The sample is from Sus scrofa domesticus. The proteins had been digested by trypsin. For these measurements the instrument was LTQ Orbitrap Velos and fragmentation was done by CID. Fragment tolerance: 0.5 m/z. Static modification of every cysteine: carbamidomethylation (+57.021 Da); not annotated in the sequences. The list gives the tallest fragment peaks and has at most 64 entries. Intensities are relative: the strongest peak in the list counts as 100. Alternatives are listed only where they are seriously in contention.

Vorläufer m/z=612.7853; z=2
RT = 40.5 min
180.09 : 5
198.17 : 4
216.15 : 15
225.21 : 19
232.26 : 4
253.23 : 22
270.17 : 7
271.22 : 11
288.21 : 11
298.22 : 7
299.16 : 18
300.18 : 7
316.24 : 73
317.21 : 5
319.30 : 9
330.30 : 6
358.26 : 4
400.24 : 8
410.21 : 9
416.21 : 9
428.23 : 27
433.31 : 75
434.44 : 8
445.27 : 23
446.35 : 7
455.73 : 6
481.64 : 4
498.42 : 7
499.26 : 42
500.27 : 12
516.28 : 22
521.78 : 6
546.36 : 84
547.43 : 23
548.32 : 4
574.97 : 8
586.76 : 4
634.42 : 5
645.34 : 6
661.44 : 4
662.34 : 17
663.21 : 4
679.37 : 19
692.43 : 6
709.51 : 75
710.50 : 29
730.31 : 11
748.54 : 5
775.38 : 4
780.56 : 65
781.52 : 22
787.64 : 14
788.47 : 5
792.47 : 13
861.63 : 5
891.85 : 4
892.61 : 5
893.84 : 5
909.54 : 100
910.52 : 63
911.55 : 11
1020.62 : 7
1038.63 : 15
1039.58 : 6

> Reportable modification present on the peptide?
Nope.

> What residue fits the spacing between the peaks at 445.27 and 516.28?
The gap comes to 71.01. The residue that fits is alanine (A), residue mass 71.04.

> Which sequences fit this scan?
WEEAYINSGR (99%)

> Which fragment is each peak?
232.26 is y2 | 288.21 is a2 | 298.22 is b2-H2O | 299.16 is b2-NH3 | 316.24 is b2 | 319.30 is y3 | 416.21 is y4-NH3 | 428.23 is b3-NH3 | 433.31 is y4 | 434.44 is y4 M+1 | 445.27 is b3 | 446.35 is b3 M+1 | 498.42 is b4-H2O | 516.28 is b4 | 546.36 is y5 | 547.43 is y5 M+1 | 661.44 is b5-H2O | 679.37 is b5 | 692.43 is y6-NH3 | 709.51 is y6 | 710.50 is y6 M+1 | 780.56 is y7 | 781.52 is y7 M+1 | 792.47 is b6 | 892.61 is y8-NH3 | 909.54 is y8 | 910.52 is y8 M+1 | 1020.62 is y9-H2O | 1038.63 is y9 | 1039.58 is y9 M+1

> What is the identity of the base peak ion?
The ion y8 accounts for m/z 909.54: the last 8 residues (EAYINSGR), charge 1+.